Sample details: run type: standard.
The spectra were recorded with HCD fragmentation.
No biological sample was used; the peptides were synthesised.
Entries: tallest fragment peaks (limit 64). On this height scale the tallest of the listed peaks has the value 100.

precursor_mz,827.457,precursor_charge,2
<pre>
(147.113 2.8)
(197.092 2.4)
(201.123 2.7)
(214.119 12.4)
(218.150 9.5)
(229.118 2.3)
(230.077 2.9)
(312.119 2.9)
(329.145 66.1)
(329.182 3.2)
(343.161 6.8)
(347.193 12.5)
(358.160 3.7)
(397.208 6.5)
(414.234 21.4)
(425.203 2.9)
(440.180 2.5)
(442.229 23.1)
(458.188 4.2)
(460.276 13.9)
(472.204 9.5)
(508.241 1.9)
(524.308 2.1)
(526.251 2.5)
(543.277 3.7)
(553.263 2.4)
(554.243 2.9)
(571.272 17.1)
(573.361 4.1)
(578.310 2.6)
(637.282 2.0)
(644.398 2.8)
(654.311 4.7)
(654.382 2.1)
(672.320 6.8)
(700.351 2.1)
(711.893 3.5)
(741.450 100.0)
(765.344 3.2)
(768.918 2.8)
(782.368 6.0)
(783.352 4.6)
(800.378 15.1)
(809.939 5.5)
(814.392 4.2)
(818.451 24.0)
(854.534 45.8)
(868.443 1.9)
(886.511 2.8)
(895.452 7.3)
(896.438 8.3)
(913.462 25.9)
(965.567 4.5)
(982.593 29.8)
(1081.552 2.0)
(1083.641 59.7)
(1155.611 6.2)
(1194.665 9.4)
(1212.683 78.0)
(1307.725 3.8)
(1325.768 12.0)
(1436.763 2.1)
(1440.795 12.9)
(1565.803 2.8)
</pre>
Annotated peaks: 147.113 y1, 197.092 b2-NH3, 201.123 y2-NH3, 214.119 b2, 218.150 y2, 229.118 int(DI), 230.077 int(ND), 312.119 b3-NH3, 329.145 b3, 329.182 y3-H2O, 343.161 int(NDI), 347.193 y3, 358.160 int(DIE), 414.234 a4, 425.203 b4-NH3, 442.229 b4, 460.276 y4, 472.204 int(NDIE), 524.308 int(PALLE), 543.277 a5, 553.263 b5-H2O, 554.243 b5-NH3, 571.272 b5, 573.361 y5, 644.398 y6, 654.311 b6-H2O, 654.382 y12-H2O++, 672.320 b6, 711.893 y13-H2O++, 741.450 y7, 768.918 y14-H2O++, 782.368 b7-H2O, 783.352 b7-NH3, 800.378 b7, 818.451 precursor-H2O++, 854.534 y8, 895.452 b8-H2O, 896.438 b8-NH3, 913.462 b8, 965.567 y9-NH3, 982.593 y9, 1081.552 b10, 1083.641 y10, 1194.665 y11-H2O, 1212.683 y11, 1307.725 b12, 1325.768 y12, 1436.763 b13, 1440.795 y13
Suggested sequence: VNDIETQLPALLEAK
Est. probability: 0.99
Mods: none; Formula: C73H124N18O25; Monoisotopic mass: 1652.8985 Da; Explained intensity: 93%; Observed mass: 1652.899 Da